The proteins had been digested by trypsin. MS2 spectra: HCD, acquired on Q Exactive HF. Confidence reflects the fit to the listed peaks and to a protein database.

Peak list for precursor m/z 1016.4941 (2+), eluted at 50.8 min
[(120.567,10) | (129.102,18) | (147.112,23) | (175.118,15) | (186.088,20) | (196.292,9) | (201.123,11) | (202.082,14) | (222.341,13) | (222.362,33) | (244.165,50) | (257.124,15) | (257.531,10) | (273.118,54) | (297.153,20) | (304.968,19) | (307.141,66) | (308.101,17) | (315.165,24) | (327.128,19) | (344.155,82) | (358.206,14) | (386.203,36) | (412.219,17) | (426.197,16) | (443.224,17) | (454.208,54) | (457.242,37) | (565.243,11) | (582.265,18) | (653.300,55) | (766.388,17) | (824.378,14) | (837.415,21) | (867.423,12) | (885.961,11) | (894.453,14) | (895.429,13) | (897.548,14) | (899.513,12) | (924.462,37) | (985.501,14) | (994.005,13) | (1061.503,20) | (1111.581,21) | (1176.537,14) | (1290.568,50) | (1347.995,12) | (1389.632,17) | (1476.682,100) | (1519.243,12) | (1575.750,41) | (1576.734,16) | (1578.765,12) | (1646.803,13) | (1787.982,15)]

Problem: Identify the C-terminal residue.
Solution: K (lysine).

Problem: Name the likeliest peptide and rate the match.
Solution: {"ISNAAVSVNDHSALAQFC(+57.02)K": "near certain"}

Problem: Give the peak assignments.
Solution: y13 = 1476.68, internal SNAA = 344.16, y2 = 307.14, y5 = 653.30, y3 = 454.21, internal SNA = 273.12, y11 = 1290.57, y14 = 1575.75, b5 = 457.24, y8 = 924.46, b4 = 386.20, b3 = 315.17, y1 = 147.11, y7 = 837.42, b3-18 = 297.15, y9 = 1061.50, internal NA = 186.09, y4 = 582.27, y1-18 = 129.10, y6 = 766.39, y12 = 1389.63, internal NAA = 257.12, y10 = 1176.54, internal SN = 202.08, a4 = 358.21, y15 = 1646.80, b16 = 1578.77, b2 = 201.12, y4-17 = 565.24

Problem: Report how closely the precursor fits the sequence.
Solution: The m/z should be 1016.4995 in theory, so the error is -5.3 ppm.